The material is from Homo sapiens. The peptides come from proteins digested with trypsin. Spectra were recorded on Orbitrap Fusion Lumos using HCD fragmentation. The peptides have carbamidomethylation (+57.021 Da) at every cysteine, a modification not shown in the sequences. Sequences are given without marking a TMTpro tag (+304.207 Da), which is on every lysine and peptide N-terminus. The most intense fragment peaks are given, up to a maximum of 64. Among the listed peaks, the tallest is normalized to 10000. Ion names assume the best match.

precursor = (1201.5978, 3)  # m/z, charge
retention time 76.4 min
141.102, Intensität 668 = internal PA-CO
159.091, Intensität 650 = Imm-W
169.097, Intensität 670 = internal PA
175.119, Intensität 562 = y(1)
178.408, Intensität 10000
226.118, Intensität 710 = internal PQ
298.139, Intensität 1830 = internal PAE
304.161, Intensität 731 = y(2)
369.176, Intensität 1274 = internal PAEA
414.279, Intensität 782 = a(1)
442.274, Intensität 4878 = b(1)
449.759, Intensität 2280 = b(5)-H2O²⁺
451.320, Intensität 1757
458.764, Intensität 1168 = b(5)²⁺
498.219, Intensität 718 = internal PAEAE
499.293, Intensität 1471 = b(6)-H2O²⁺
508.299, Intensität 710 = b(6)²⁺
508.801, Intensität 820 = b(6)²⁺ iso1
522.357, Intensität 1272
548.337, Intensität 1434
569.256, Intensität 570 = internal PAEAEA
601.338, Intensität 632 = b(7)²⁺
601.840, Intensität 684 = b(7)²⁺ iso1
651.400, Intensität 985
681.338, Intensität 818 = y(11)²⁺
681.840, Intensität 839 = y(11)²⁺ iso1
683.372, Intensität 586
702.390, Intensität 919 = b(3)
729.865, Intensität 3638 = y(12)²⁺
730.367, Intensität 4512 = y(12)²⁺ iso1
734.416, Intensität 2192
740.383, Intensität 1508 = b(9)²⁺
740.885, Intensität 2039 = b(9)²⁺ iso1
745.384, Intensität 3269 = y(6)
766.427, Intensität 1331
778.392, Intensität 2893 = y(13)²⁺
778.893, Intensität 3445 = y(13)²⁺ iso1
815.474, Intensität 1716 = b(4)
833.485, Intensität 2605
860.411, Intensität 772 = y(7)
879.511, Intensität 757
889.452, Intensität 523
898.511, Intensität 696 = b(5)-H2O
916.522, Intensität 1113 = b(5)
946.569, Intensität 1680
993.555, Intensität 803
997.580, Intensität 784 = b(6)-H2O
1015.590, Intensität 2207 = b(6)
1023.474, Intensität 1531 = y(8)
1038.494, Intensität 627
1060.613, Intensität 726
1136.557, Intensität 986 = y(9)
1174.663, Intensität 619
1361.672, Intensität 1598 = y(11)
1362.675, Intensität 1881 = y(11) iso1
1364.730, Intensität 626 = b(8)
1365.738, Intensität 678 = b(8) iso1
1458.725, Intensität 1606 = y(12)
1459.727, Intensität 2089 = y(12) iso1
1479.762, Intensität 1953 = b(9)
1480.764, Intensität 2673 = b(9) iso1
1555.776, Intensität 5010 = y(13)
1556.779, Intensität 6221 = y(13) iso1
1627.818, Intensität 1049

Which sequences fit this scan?
HPYITVWYDPAEAEAPPPQIYDAQLEER (prob. 99%)

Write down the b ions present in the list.
b1, b3, b4, b5, b6, b7, b8 and b9.

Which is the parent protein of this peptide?
Mitogen-activated protein kinase 9 (MAPK9, P45984), residues 318 to 345.

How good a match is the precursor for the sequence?
m/z calculated: 1201.5969. Resulting error: +0.7 ppm.